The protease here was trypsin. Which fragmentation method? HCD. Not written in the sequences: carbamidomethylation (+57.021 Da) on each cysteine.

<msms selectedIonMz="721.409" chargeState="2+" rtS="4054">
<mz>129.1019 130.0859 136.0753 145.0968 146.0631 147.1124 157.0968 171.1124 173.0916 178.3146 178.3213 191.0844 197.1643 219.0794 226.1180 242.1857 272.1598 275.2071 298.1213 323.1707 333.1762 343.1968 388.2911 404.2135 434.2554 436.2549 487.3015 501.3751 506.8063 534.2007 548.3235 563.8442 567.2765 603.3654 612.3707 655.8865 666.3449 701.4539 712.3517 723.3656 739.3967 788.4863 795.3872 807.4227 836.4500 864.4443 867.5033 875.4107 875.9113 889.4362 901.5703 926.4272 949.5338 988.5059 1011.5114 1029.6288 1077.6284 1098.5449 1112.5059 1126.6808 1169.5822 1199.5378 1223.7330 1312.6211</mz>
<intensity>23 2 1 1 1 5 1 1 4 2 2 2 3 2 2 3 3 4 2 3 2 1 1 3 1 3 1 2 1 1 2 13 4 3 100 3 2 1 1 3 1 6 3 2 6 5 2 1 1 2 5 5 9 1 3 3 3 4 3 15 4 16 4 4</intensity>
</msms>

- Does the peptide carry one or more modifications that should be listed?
  No modifications to list.

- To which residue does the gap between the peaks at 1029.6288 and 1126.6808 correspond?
  They sit 97.0520 apart, and that matches proline (P) (residue mass 97.0528).

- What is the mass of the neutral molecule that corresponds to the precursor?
  Evaluating 2 × (m/z − 1.00728) gives 1440.803 Da.

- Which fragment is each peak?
  - y1, 147.1124
- y2, 275.2071
- y3, 388.2911
- y4, 501.3751
- y6, 701.4539
- y7, 788.4863
- y8, 901.5703
- y9, 1029.6288
- y10, 1126.6808
- y10²⁺, 563.8442
- y11, 1223.7330
- y11²⁺, 612.3707
- y12²⁺, 655.8865
- b2, 219.0794
- y1-H2O, 129.1019
- y1-NH3, 130.0859
- y9-NH3²⁺, 506.8063
- y11-H2O²⁺, 603.3654
- b3-H2O, 298.1213
- a2, 191.0844
- internal PQ, 226.1180
- internal ISA, 272.1598
- internal PPQ, 323.1707
- internal PPQI, 436.2549

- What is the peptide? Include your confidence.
  MSPPQISAEILKK
Chance of being right: 98%
Alternative assignments: -
Probably mixed in: KISWMEVYAGEK (2+, m/z 720.86): b2 242.1857, y3 333.1762, y4 404.2135, y5 567.2765, y6 666.3449, y7 795.3872, y8 926.4272, y9 1112.5059, y10 1199.5378, y11 1312.6211